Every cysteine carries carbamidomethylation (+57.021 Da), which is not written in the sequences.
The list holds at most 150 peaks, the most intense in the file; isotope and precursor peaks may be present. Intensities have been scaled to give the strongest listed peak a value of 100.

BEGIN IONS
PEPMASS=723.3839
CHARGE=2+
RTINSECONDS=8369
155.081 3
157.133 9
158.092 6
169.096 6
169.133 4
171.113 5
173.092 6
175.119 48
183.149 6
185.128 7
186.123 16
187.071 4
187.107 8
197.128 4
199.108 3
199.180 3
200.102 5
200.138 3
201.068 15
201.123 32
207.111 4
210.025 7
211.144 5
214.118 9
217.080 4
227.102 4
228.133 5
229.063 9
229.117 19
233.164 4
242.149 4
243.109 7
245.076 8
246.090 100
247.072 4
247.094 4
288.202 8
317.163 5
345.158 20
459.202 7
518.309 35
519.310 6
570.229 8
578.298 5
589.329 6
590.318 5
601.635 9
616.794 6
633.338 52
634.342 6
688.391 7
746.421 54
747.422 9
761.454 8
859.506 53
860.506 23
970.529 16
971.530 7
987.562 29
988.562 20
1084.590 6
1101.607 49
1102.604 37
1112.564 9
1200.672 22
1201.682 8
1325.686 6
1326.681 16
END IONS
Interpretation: MNVNQLIDMVIR - secure, 99%
Elemental formula: C61H108N18O18S2
Bonds covered: 9 of 11
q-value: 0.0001
Measured neutral mass: 1444.753 Da
Residues the ladder does not order: M1-N2, M9-V10
What each peak is: 175.119 -> y1, 288.202 -> y2, 518.309 -> y4, 633.338 -> y5, 746.421 -> y6, 859.506 -> y7, 987.562 -> y8, 1101.607 -> y9, 1200.672 -> y10, 246.090 -> b2, 345.158 -> b3, 459.202 -> b4, 158.092 -> y1-NH3, 970.529 -> y8-NH3, 1084.590 -> y9-NH3, 229.063 -> b2-NH3, 570.229 -> b5-NH3, 317.163 -> a3, 186.123 -> int. NV-CO, 201.123 -> int. ID-CO, 214.118 -> int. NV, 229.117 -> int. ID, 242.149 -> int. QL, 243.109 -> int. NQ, 247.094 -> b2 13C, 519.310 -> y4 13C, 634.342 -> y5 13C, 747.422 -> y6 13C, 860.506 -> y7 13C, 971.530 -> y8-NH3 13C, 988.562 -> y8 13C, 1102.604 -> y9 13C, 1201.682 -> y10 13C

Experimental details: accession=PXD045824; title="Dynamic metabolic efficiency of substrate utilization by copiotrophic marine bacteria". The study covers Alteromonas macleodii and Ruegeria pomeroyi DSS-3. Experimental condition: strain: DSS-3; material: cells; medium: acetate. Proteins were cut into peptides with trypsin. The measurements were made on Orbitrap Fusion.